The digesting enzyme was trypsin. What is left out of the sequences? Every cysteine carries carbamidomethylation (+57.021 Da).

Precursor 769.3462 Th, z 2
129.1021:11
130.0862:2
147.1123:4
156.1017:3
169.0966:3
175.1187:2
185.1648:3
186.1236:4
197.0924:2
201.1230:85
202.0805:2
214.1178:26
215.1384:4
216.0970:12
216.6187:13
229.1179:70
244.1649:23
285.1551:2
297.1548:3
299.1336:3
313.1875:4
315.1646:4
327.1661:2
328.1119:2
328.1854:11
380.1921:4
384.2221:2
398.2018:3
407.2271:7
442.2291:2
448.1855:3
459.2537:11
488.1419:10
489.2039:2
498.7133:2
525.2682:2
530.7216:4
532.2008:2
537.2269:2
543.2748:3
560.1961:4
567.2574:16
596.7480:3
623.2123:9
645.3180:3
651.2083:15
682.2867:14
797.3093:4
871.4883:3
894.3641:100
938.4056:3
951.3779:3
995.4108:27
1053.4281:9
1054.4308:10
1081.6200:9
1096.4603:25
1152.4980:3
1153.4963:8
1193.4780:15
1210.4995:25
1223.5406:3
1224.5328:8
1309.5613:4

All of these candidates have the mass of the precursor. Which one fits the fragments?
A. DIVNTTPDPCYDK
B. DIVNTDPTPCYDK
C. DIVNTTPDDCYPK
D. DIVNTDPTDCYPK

C
How many b and y ions does each candidate match? 12 for A, 10 for B, 15 for C and 13 for D.

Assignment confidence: 0.99
Labelled peaks:
mz,ion
147.1123,y1
244.1649,y2
407.2271,y3
567.2574,y4
682.2867,y5
797.3093,y6
894.3641,y7
995.4108,y8
1096.4603,y9
1210.4995,y10
1309.5613,y11
229.1179,b2
328.1854,b3
442.2291,b4
543.2748,b5
129.1021,y1-18
130.0862,y1-17
489.2039,y8-18^2+
1193.4780,y10-17
596.7480,y10-18^2+
525.2682,b5-18
201.1230,a2
186.1236,internal VN-28
214.1178,internal VN
216.0970,internal NT
297.1548,internal VNT-18
315.1646,internal VNT
328.1119,internal PDD
488.1419,internal PDDC
651.2083,internal PDDCY